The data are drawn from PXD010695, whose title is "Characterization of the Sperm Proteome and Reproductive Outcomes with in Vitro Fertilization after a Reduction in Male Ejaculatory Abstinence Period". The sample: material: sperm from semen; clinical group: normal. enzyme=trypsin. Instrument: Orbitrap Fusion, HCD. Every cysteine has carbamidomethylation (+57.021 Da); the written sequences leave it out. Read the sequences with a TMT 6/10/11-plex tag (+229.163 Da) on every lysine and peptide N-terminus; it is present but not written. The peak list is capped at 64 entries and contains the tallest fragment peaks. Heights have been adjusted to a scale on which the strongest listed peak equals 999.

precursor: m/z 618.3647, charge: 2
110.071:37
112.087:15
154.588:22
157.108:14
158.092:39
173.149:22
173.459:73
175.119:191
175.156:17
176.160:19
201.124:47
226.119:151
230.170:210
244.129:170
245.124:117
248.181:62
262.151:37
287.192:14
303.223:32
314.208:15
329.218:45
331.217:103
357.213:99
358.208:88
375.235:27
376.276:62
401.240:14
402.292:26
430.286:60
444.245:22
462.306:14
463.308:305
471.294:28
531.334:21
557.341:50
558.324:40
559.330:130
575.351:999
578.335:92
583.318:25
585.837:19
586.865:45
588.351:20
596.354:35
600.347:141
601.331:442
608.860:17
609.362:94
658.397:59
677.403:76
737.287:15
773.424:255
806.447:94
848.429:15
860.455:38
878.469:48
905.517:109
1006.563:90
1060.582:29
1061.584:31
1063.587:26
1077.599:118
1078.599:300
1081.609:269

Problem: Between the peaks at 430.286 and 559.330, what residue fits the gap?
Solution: Between the peaks lies a gap of 129.044, matching glutamate (E), for which the residue mass is 129.043.

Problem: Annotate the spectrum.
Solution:
y1	376.276
y2	463.308
y3	578.335
y4	677.403
y5	806.447
y6	905.517
b1	331.217
b2	430.286
b3	559.330
b4	658.397
b5	773.424
b6	860.455
a1	303.223
a2	402.292
a3	531.334
parent-18(2+)	609.362
intact tag	230.170

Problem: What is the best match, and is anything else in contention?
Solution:
1) TVEVDSK | 99%

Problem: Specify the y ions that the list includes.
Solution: y1, y2, y3, y4, y5 and y6.

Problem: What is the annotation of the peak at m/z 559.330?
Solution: The ion b3 gives the peak at m/z 559.330; it corresponds to the first 3 residues (TVE), charge 1+.

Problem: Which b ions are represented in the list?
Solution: b1, b2, b3, b4, b5 and b6.